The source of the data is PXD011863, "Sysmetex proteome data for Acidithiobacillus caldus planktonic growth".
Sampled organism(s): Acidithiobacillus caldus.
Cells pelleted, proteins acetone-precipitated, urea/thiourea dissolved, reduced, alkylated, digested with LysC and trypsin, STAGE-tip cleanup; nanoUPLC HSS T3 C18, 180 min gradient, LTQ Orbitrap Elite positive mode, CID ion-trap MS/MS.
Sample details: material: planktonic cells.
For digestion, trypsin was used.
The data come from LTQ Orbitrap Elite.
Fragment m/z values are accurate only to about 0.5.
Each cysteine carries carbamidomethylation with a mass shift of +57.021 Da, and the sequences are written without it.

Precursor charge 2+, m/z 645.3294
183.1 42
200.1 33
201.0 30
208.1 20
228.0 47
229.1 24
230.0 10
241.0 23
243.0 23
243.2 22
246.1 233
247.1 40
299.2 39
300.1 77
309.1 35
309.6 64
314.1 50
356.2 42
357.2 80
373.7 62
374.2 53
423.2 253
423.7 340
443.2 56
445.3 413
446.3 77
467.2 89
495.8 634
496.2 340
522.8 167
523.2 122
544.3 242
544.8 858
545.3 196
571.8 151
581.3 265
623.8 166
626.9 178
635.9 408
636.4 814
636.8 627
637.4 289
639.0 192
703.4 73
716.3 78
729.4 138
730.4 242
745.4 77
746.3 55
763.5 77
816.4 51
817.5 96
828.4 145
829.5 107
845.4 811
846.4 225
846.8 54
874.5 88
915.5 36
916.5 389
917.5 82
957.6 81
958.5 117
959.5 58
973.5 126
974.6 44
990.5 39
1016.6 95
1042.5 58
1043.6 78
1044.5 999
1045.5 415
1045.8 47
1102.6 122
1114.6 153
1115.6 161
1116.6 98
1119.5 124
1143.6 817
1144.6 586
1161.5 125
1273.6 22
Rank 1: AVEMREEAQVK
Conf.: very strong
Other possibilities: none
Precursor mass error: -0.2 ppm | Matched intensity: 54% | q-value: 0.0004 | Source protein: ATP synthase subunit b (atpF, A0A1E7YIZ8) | Position in protein: 86-96 | Organism: Acidithiobacillus caldus | Measured neutral mass: 1288.644 Da | Stretches of unproven order: A1-V2, M4-R5
Ions assigned:
1044.5: b9
1143.6: b10
636.4: prec-H2O++
845.4: b7
495.8: y8++
1144.6: b10 isotope
1045.5: b9 isotope
445.3: y4
916.5: b8
423.7: b7++
246.1: y2
846.4: b7 isotope
522.8: b9++
1115.6: a10
828.4: b7-NH3
973.5: y8-NH3
1119.5: y9
1102.6: y9-NH3
917.5: b8 isotope
357.2: y3-NH3
716.3: b6
300.1: b3
446.3: y4 isotope
703.4: y6
374.2: y3
974.6: y8-NH3 isotope
356.2: y3-H2O
990.5: y8